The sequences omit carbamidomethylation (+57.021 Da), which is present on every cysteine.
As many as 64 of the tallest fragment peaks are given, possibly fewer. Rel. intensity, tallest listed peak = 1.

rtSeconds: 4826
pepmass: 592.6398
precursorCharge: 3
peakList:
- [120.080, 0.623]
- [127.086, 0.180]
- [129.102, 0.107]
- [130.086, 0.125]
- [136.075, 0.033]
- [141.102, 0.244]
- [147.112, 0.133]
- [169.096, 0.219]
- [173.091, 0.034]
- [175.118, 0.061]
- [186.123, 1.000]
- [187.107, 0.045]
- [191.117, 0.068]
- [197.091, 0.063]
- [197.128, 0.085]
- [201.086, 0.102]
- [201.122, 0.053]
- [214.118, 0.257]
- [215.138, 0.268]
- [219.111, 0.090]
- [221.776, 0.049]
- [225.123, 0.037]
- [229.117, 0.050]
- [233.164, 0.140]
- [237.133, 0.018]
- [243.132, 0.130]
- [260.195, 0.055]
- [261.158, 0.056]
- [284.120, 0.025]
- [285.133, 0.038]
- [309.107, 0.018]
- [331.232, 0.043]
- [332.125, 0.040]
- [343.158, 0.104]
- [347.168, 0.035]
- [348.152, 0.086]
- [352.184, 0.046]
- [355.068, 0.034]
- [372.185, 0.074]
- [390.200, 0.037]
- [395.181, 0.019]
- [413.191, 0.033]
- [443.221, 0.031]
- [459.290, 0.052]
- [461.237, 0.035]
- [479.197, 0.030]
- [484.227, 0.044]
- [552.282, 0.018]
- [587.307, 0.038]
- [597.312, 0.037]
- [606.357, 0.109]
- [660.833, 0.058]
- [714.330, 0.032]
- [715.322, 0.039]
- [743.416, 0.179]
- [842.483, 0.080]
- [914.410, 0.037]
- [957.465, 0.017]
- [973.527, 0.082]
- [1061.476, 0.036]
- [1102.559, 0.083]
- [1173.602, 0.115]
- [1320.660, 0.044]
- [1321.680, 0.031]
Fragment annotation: y1 +K = 147.11; y2 +L = 260.20; y3 +A = 331.23; y4 +Q = 459.29; y5 +F = 606.36; y6 +H = 743.42; y7 +V = 842.48; y8 +M = 973.53; y9 +E = 1102.56; y10 +A = 1173.60; y10^2 = 587.31; y11 +F = 1320.66; y11^2 = 660.83; b2 +NV = 214.12; b3 +E = 343.16; y1-H2O = 129.10; y1-NH3 = 130.09; b2-NH3 = 197.09; a2 = 186.12; internal-AE-CO = 173.09; internal-FA-CO = 191.12; internal-AE = 201.09; internal-VE-CO = 201.12; internal-EL-CO = 215.14; internal-FA = 219.11; internal-EL-H2O = 225.12; internal-VE = 229.12; internal-LF-CO = 233.16; internal-VH = 237.13; internal-EL = 243.13; internal-LF = 261.16; internal-HF = 285.13; internal-AEM = 332.13; internal-FQA = 347.17; internal-FAE = 348.15; internal-ELF = 390.20; internal-HFQ = 413.19; internal-ELFA = 461.24; internal-HFQA = 484.23; immonium F = 120.08
Suggested sequence: NVELFAEMVHFQALK
Confidence: secure
Formula: C82H126N20O22S | Bonds covered: 13 of 14 | Organism: Mus musculus | Measured neutral mass: 1774.898 Da | Residues the ladder does not order: N1-V2

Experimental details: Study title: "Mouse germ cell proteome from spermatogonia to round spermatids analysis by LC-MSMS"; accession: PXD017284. The analysed material came from Mus musculus. Sample conditions: material: male germ cells; fraction: fraction 4. Cleaved with trypsin. Spectra were recorded on Q Exactive HF using HCD fragmentation.